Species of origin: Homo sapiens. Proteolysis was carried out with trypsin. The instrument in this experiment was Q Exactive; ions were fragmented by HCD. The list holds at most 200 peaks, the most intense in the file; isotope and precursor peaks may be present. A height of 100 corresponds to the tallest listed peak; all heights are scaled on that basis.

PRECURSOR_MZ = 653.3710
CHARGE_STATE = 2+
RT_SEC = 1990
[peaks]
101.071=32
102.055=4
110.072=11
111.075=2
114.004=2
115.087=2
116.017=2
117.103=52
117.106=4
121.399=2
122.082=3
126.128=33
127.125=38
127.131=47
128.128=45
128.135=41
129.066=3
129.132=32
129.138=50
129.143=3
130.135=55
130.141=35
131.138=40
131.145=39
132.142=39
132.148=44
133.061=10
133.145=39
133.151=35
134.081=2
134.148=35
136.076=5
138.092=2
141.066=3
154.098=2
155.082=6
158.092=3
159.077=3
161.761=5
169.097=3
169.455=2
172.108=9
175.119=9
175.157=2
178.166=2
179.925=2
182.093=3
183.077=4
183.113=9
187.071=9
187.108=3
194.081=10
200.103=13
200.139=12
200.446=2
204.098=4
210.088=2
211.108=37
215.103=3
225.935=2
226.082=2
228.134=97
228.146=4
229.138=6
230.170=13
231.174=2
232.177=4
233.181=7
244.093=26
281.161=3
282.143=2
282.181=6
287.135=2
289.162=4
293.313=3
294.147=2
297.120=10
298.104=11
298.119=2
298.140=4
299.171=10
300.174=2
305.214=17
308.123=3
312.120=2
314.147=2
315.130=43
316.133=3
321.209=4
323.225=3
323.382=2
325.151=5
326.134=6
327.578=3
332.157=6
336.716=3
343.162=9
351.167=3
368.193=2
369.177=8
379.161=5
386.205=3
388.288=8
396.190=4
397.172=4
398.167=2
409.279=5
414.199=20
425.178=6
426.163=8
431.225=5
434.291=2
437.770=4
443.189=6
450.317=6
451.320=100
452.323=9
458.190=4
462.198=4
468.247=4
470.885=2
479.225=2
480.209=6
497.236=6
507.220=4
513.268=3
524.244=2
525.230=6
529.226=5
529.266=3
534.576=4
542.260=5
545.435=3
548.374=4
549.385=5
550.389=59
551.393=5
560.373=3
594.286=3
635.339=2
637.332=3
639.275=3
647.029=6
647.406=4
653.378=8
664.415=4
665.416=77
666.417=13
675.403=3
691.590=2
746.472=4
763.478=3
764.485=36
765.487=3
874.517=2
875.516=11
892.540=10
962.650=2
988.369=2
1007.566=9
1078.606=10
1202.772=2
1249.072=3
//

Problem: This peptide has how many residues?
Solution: The peptide has 9 residues.

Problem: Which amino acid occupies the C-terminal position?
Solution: It is lysine (K).

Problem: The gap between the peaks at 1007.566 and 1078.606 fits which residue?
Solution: They sit 71.040 apart, and that matches alanine (A) (residue mass 71.037).

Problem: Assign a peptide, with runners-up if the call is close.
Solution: VQADQVDVK[+304.2071] 0.99

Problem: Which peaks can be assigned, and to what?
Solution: 451.320 -> y1, 550.389 -> y2, 665.416 -> y3, 764.485 -> y4, 892.540 -> y5, 1007.566 -> y6, 1078.606 -> y7, 228.134 -> b2, 299.171 -> b3, 414.199 -> b4, 542.260 -> b5, 434.291 -> y1-NH3, 647.406 -> y3-H2O, 746.472 -> y4-H2O, 875.516 -> y5-NH3, 437.770 -> y5-H2O++, 211.108 -> b2-NH3, 281.161 -> b3-H2O, 282.143 -> b3-NH3, 396.190 -> b4-H2O, 397.172 -> b4-NH3, 524.244 -> b5-H2O, 525.230 -> b5-NH3, 200.139 -> a2, 386.205 -> a4, 159.077 -> internal AD-CO, 172.108 -> internal QA-CO, 187.071 -> internal AD, 187.108 -> internal VD-CO, 200.103 -> internal QA, 215.103 -> internal VD, 244.093 -> internal DQ, 315.130 -> internal QAD, 343.162 -> internal DQV, 443.189 -> internal QADQ, 458.190 -> internal DQVD, 101.071 -> imm Q, 305.214 -> tag ion, 126.128 -> tag reporter, 127.125 -> tag reporter, 127.131 -> tag reporter, 128.128 -> tag reporter, 128.135 -> tag reporter, 129.132 -> tag reporter, 129.138 -> tag reporter, 129.143 -> tag reporter, 130.135 -> tag reporter, 130.141 -> tag reporter, 131.138 -> tag reporter, 131.145 -> tag reporter, 132.142 -> tag reporter, 132.148 -> tag reporter, 133.145 -> tag reporter, 133.151 -> tag reporter, 134.148 -> tag reporter, 229.138 -> b2 iso1, 300.174 -> b3 iso1, 316.133 -> internal QAD iso1, 452.323 -> y1 iso1, 551.393 -> y2 iso1, 666.417 -> y3 iso1, 765.487 -> y4 iso1

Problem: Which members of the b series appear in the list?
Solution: b2, b3, b4 and b5.

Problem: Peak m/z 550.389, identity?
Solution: m/z 550.389 corresponds to y2, i.e. the last 2 residues (VK), charge 1+.